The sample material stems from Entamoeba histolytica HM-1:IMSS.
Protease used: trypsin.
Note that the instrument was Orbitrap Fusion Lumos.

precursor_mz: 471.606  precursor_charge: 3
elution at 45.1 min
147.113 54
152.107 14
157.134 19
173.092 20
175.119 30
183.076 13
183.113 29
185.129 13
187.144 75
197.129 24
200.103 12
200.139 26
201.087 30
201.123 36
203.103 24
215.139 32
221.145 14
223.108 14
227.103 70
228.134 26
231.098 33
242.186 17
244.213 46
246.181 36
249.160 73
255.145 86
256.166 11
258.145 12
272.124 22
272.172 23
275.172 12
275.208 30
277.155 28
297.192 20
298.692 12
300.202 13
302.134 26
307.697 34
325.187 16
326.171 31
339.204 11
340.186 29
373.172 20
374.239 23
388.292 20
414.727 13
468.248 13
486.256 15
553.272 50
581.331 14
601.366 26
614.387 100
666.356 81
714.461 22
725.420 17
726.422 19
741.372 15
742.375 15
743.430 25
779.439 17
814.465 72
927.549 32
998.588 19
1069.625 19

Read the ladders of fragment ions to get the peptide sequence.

The precursor m/z of 471.606 at charge 3+ translates to a neutral mass of 1411.796 Da.

y ions in order from the C-terminus, measured from water plus a proton (19.018):
y1 147.113: +128.095 = K
y2 275.208: +128.095 = K
y3 388.292: +113.084 = L/I
y5 614.387: +226.095 = possibly E + P
y6 743.430: +129.043 = E
y7 814.465: +71.035 = A
y8 927.549: +113.084 = L/I
y9 998.588: +71.039 = A
y10 1069.625: +71.037 = A
From the final y ion to the full peptide (MH+): 343.18 = residues left unassigned

Reading the b ions from the N-terminus, with a proton (1.007) as the start:
b2 215.139: +214.132 = possibly L/I + T
b ion 486.256: +271.117 = possibly D + R

Between the cleavages of b 215.139 and y 1069.625, by the precursor mass: 129.05 = E

Result: (214.132 Da)EAALAE(226.095 Da)LKK, incomplete where a mass is shown. Each L may be isoleucine.

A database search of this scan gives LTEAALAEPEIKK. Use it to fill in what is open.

214.132: LT, 214.132 by calculation
226.095: PE, 226.095 by calculation
Calculated mass 1411.792 Da; observed 1411.796 Da.

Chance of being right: 0.99
Fragment matches: 614.387: y_5, 187.144: a_2, 814.465: y_7, 147.113: y_1, 307.697: y_5++, 215.139: b_2, 927.549: y_8, 326.171: b_3-H2O, 275.208: y_2, 340.186: internal PEI, 302.134: internal TEA, 743.430: y_6, 197.129: b_2-H2O, 272.124: internal EAA, 373.172: internal TEAA, 388.292: y_3, 998.588: y_9, 1069.625: y_10, 725.420: y_6-H2O, 486.256: b_5, 581.331: b_6-H2O, 468.248: b_5-H2O, 298.692: y_5-H2O++, 256.166: internal AAL